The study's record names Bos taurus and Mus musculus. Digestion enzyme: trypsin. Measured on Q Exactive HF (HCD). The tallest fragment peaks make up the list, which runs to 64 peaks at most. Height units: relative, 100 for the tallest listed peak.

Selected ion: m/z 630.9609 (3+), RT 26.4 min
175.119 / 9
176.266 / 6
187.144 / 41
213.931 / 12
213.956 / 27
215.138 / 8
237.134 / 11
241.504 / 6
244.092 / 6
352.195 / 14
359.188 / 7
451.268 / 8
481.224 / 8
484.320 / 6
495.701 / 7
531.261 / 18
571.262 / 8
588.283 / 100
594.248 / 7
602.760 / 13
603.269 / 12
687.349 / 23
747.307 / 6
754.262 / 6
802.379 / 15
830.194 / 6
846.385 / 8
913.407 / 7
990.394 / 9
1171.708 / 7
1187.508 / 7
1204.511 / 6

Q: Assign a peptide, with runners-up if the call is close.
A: TLHVHEEDQDVGGNQGR - 0.99

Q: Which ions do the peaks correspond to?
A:
* 175.12 = y1
* 187.14 = a2
* 215.14 = b2
* 237.13 = int(HV)
* 244.09 = int(DQ)
* 352.20 = b3
* 359.19 = b6++
* 451.27 = b4
* 481.22 = b8++
* 531.26 = y5
* 571.26 = y6-NH3
* 588.28 = y6
* 594.25 = b10-NH3++
* 602.76 = b10++
* 687.35 = y7
* 802.38 = y8
* 913.41 = y9-NH3
* 1187.51 = b10-NH3
* 1204.51 = b10

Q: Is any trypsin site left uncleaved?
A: None.

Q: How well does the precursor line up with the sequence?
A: The theoretical m/z is 630.9611, which gives an error of -0.4 ppm.